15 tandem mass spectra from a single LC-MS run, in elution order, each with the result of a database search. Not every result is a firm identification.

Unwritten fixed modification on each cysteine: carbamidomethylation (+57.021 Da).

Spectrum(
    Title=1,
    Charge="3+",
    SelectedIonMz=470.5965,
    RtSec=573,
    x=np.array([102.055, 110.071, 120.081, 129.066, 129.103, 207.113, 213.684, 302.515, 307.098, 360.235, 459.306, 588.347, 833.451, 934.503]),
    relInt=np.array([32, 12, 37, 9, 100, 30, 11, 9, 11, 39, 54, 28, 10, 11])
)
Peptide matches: {"KLSFTGSTEVGRK": "90%"}
Error: +0.2 ppm
Share of listed intensity explained: 79%
Backbone bonds with an ion: 5 of 12
Observed mass: 1408.768 Da
Marked peaks:
E immonium	102.055
F immonium	120.081
y1-H2O	129.103
y3	360.235
y4	459.306
y5	588.347
y8	833.451
y9	934.503

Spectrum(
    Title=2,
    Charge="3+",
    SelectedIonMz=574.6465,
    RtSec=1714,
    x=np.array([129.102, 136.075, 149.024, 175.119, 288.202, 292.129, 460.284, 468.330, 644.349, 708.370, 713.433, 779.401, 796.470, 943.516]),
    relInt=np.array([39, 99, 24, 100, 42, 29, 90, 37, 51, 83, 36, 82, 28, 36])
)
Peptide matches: {"VRLVSTGTEATM[Oxidation]TAIR": "90%"}
Error: +2.0 ppm
Share of listed intensity explained: 69%
Backbone bonds with an ion: 7 of 15
Observed mass: 1720.918 Da
Marked peaks:
y1	175.119
y2	288.202
y4	460.284
b4	468.330
y6	708.370
b7	713.433
y7	779.401
b8-H2O	796.470
b9	943.516

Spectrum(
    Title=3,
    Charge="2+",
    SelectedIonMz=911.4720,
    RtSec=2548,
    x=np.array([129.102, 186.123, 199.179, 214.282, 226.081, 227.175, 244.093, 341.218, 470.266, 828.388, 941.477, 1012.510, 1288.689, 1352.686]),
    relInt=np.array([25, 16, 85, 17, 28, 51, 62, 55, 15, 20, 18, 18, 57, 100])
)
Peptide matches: {"IINEPTAAALAYGM[Oxidation]DKK": "90%"}
Error: -2.6 ppm
Share of listed intensity explained: 94%
Backbone bonds with an ion: 6 of 16
Observed mass: 1820.929 Da
Marked peaks:
y1-H2O	129.102
a2	199.179
internal-NE-H2O	226.081
b2	227.175
internal-NE	244.093
b3	341.218
b4	470.266
y7	828.388
y8	941.477
y9	1012.510
y13-CH4SO	1288.689
y13	1352.686

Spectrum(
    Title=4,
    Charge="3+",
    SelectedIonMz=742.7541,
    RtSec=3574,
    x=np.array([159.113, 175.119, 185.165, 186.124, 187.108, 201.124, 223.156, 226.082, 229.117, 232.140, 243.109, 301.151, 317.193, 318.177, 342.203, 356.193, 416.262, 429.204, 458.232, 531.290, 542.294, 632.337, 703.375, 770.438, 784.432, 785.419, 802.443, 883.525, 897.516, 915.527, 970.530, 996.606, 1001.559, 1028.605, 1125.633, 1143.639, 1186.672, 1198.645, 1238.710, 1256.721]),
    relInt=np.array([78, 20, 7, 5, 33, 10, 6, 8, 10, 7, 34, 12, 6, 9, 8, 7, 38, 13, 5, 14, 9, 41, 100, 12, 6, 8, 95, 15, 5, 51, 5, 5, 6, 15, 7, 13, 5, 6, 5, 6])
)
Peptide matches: {"SVNQLKDGKLDILVATDVAAR": "99%"}
Error: +1.1 ppm
Share of listed intensity explained: 87%
Backbone bonds with an ion: 15 of 20
Observed mass: 2225.240 Da
Marked peaks:
a2	159.113
y1	175.119
internal-GK	186.124
b2	187.108
internal-LD-CO	201.124
internal-LD	229.117
internal-NQ	243.109
b3	301.151
y3	317.193
internal-LDI	342.203
internal-NQL	356.193
y4	416.262
y5	531.290
b5	542.294
y6	632.337
y7	703.375
y8-H2O	784.432
b7	785.419
y8	802.443
y9-H2O	897.516
y9	915.527
b9	970.530
y10	1028.605
y11-H2O	1125.633
y11	1143.639
b11	1198.645
y12-H2O	1238.710
y12	1256.721

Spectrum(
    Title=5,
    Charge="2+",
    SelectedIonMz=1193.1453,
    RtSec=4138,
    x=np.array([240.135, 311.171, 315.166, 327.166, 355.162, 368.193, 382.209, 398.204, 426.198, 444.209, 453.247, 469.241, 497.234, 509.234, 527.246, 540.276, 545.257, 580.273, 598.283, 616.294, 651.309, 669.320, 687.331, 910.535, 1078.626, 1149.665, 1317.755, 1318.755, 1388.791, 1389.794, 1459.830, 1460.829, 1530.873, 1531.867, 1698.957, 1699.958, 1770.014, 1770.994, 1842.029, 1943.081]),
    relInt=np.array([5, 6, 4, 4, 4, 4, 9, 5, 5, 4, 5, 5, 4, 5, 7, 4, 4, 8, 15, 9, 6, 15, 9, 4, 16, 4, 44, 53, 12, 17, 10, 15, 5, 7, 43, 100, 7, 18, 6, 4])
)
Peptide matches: {"AAETATAAPAAAAPAAPAPLEVSPLR": "90%"}
Error: +2.5 ppm
Share of listed intensity explained: 64%
Backbone bonds with an ion: 11 of 25
Observed mass: 2384.276 Da
Marked peaks:
internal-AAP	240.135
internal-AAPA	311.171
internal-ATAA	315.166
b4-H2O	355.162
internal-PAAAA	382.209
b5-H2O	426.198
b5	444.209
b6-H2O	527.246
b6	545.257
b7-H2O	598.283
b7	616.294
b8-H2O	669.320
b8	687.331
y8	910.535
y10	1078.626
y11	1149.665
y13	1317.755
y13 iso1	1318.755
y14	1388.791
y14 iso1	1389.794
y15	1459.830
y15 iso1	1460.829
y16	1530.873
y16 iso1	1531.867
y18	1698.957

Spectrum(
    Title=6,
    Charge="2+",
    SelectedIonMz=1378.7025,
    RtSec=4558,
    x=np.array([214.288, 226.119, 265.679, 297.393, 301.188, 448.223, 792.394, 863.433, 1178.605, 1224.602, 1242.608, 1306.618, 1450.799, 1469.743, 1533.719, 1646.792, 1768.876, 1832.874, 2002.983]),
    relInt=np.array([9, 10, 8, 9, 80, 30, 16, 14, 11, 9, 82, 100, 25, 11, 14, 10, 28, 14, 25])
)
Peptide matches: {"LLSSGPQAGLGEINLPAM[Oxidation]QAGSSIM[Oxidation]PGK": "90%"}
Error: +0.7 ppm
Share of listed intensity explained: 71%
Backbone bonds with an ion: 10 of 27
Observed mass: 2755.390 Da
Marked peaks:
internal-PQ	226.119
y3	301.188
y4	448.223
y8	792.394
y9	863.433
y24²⁺	1178.605
y13	1306.618
b15	1450.799
y15-CH4SO	1469.743
y15	1533.719
y16	1646.792
y18	1832.874
y20	2002.983

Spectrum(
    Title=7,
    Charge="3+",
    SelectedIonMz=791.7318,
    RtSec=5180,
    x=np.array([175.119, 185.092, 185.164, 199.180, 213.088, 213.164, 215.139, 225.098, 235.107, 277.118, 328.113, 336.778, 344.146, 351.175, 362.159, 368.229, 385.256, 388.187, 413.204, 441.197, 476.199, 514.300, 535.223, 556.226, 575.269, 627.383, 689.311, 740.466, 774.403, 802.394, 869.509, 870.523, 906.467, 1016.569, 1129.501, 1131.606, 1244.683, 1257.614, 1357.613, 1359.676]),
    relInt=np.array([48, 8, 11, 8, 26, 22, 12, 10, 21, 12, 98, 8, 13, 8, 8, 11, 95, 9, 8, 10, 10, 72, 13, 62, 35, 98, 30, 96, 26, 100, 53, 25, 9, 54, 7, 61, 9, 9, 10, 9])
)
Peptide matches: {"SHHNVGGLPDDLDFELIEPLR": "99%"}
Error: -1.1 ppm
Share of listed intensity explained: 87%
Backbone bonds with an ion: 15 of 20
Observed mass: 2372.174 Da
Marked peaks:
y1	175.119
internal-PD-CO	185.092
internal-PD	213.088
b2	225.098
internal-FE	277.118
internal-PDD	328.113
b3-H2O	344.146
internal-HNV	351.175
b3	362.159
y3-NH3	368.229
y3	385.256
internal-LPDD	441.197
b4	476.199
y4	514.300
internal-PDDLD	556.226
b5	575.269
y5	627.383
b7	689.311
y6	740.466
a8	774.403
b8	802.394
y7	869.509
y8	1016.569
b11	1129.501
y9	1131.606
y10	1244.683
b13	1357.613

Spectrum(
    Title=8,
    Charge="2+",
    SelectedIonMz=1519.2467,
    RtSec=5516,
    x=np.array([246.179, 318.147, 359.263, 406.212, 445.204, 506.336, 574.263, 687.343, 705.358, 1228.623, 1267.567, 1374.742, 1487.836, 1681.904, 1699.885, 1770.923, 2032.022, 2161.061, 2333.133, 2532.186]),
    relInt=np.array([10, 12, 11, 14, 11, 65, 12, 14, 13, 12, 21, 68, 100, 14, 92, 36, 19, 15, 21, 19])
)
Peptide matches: {"AAGYATGLGDEGGFAPDLPSNREGLDFLVK": "90%"}
Error: -1.3 ppm
Share of listed intensity explained: 92%
Backbone bonds with an ion: 10 of 29
Observed mass: 3036.479 Da
Marked peaks:
y2	246.179
y3	359.263
y4	506.336
b7-H2O	574.263
b8-H2O	687.343
b8	705.358
b14	1267.567
y12	1374.742
y13	1487.836
y15-H2O	1681.904
y15	1699.885
y16	1770.923
y19	2032.022
y20	2161.061
y22	2333.133
b26	2532.186

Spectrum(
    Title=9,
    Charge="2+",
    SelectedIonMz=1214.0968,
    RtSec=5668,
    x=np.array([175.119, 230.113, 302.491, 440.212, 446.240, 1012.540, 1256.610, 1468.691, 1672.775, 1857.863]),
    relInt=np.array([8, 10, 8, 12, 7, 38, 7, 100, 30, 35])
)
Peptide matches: {"TGAINLGQGFPDEDGPAEVLEAAR": "90%"}
Error: +3.2 ppm
Share of listed intensity explained: 97%
Backbone bonds with an ion: 8 of 23
Observed mass: 2426.179 Da
Marked peaks:
y1	175.119
b3	230.113
b5-NH3	440.212
y4	446.240
y10	1012.540
y12	1256.610
y14	1468.691
y16	1672.775
y18	1857.863

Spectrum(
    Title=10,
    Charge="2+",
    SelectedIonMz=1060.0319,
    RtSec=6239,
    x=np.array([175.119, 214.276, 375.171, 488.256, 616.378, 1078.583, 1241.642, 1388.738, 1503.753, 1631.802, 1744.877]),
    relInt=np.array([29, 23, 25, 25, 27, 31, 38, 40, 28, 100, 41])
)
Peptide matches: {"MDKLGADFYFTVDTIINR": "90%"}
Error: +1.7 ppm
Share of listed intensity explained: 94%
Backbone bonds with an ion: 8 of 17
Observed mass: 2118.049 Da
Marked peaks:
y1	175.119
b3	375.171
b4	488.256
y5	616.378
y9	1078.583
y10	1241.642
y11	1388.738
y12	1503.753
y14	1631.802
y15	1744.877

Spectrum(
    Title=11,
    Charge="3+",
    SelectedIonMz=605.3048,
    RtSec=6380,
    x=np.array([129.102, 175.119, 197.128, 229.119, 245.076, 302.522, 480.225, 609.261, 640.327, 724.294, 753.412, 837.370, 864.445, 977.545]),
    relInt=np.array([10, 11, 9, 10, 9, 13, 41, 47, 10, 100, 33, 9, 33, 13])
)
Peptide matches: {"[Gln->pyro-Glu]-QLPDKAIDLIDESMSR": "90%"}
Error: -0.1 ppm
Share of listed intensity explained: 84%
Backbone bonds with an ion: 6 of 15
Observed mass: 1812.893 Da
Marked peaks:
y1	175.119
a2	197.128
internal-ID	229.119
internal-DE	245.076
y4	480.225
y5	609.261
internal-PDKAID	640.327
y6	724.294
y7	837.370
b8	864.445
b9	977.545

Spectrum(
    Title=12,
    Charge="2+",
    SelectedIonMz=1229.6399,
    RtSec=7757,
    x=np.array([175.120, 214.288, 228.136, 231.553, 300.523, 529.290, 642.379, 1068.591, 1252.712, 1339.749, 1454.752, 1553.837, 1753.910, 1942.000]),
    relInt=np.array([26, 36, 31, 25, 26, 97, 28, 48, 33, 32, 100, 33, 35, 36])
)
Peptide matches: {"QVAFASTAEVDSAIAAAAAALPAWR": "90%"}
Error: +0.0 ppm
Share of listed intensity explained: 85%
Backbone bonds with an ion: 11 of 24
Observed mass: 2457.265 Da
Marked peaks:
y1	175.120
b2	228.136
y4	529.290
y5	642.379
y11	1068.591
y13	1252.712
y14	1339.749
y15	1454.752
y16	1553.837
y18	1753.910
y20	1942.000

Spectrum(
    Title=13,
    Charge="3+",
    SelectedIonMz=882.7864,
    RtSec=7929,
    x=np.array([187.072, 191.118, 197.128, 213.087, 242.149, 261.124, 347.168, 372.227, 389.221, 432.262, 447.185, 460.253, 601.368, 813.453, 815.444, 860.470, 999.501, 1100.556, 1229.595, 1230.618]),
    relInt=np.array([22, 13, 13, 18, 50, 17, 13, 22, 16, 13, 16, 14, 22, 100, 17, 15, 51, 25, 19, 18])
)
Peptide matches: {"GLAFAPYADLLWVETGEPDIELAR": "60%", "GLAFAPYADLIWVETGEPDIELAR": "25%"}
Observed mass: 2645.337 Da
Marked peaks, taking the likeliest candidate:
internal-AD	187.072
internal-PD	213.087
b3	242.149
internal-PY	261.124
b4	389.221
a5	432.262
internal-PYAD	447.185
b5	460.253
y5	601.368
y7	813.453
y9	999.501
y10	1100.556
y11	1229.595

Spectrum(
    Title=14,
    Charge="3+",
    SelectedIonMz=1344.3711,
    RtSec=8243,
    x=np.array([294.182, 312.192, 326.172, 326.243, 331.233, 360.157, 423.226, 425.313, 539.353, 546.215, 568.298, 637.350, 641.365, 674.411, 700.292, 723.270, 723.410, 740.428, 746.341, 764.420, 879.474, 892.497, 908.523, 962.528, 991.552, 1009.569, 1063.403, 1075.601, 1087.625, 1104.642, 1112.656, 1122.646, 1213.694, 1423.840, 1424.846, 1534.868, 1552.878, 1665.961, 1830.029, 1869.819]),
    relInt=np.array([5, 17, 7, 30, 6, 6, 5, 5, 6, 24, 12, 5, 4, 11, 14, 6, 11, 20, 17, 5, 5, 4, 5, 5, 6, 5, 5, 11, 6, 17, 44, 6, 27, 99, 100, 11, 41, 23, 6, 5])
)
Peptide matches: {"VILVNSNPATIM[Oxidation]TDPDFADATYIEPITPEVIETIIAK": "90%"}
Error: +4.1 ppm
Share of listed intensity explained: 85%
Backbone bonds with an ion: 14 of 36
Observed mass: 4030.091 Da
Marked peaks:
internal-PIT-H2O	294.182
internal-PIT	312.192
internal-PEV	326.172
b3	326.243
y3	331.233
internal-PDF	360.157
b4	425.313
b5	539.353
internal-PDFAD	546.215
internal-PEVIE	568.298
internal-PITPEV	637.350
y6	674.411
b7-NH3	723.410
b7	740.428
b9	908.523
b10-H2O	991.552
b10	1009.569
b11-H2O	1104.642
y10	1112.656
b11	1122.646
y11	1213.694
y13	1423.840
y13 iso1	1424.846
y14-H2O	1534.868
y14	1552.878
y15	1665.961

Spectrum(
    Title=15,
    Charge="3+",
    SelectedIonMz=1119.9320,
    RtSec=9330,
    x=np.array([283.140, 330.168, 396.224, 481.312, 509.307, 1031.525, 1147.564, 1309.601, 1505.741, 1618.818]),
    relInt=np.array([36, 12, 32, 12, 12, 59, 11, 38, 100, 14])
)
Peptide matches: {"SLELLGVTDVFGLPGGAILPVYDPLMDASELR": "60%", "anything else": "40%"}
Observed mass: 3356.774 Da
Marked peaks:
internal-PGGA	283.140
b3	330.168
internal-PGGAI	396.224
internal-PGGAIL	509.307
y9	1031.525
y13	1505.741
y14	1618.818

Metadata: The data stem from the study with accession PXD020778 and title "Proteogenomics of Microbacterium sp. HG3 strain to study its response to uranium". The sample was prepared from Microbacterium sp. Sample details: strain: HG3. Enzymatic digestion was performed using trypsin. The mass spectrometer was Q Exactive HF.